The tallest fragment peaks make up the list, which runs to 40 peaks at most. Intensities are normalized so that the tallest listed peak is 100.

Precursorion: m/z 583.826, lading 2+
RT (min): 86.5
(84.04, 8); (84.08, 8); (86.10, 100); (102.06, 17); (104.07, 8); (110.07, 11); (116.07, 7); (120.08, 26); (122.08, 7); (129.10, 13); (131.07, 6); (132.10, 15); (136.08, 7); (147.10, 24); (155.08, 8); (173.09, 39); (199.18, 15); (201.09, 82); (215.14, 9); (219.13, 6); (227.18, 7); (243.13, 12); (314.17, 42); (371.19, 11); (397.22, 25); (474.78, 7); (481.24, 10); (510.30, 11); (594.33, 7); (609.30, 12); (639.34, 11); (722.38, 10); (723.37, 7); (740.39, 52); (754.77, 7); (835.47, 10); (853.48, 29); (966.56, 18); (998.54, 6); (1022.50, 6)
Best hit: AELLTELHQL
Confidence: 99%
PTMs: none; Elemental formula: C52H87N13O17; Theoretical neutral mass: 1165.6343 Da; Cleavages seen: 7 of 9; Measured neutral mass: 1165.637 Da; Residues whose order the peaks leave open: A1-E2, H8-Q9
Annotation: [(132.10, "y1"), (397.22, "y3"), (510.30, "y4"), (639.34, "y5"), (740.39, "y6"), (853.48, "y7"), (966.56, "y8"), (201.09, "b2"), (314.17, "b3"), (243.13, "y2-NH3"), (722.38, "y6-H2O"), (723.37, "y6-NH3"), (835.47, "y7-H2O"), (474.78, "y8-H2O++"), (173.09, "a2"), (199.18, "internal LL-CO"), (215.14, "internal LT"), (227.18, "internal LL"), (481.24, "internal TELH"), (84.04, "imm E-H2O"), (86.10, "imm L/I"), (102.06, "imm E"), (110.07, "imm H")]

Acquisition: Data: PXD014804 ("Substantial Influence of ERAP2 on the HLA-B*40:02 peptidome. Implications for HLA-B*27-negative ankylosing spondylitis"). The sample was obtained from Homo sapiens. Sample details: strain: HMy2.C1R transfected with HLA-B*40:02; material: B lymphoblastoid cells; extract: HLA class I-bound peptides (W6/32 immunoaffinity, acid elution). The workflow contained no protease digestion step. MS instrument: Q Exactive | fragmentation: HCD.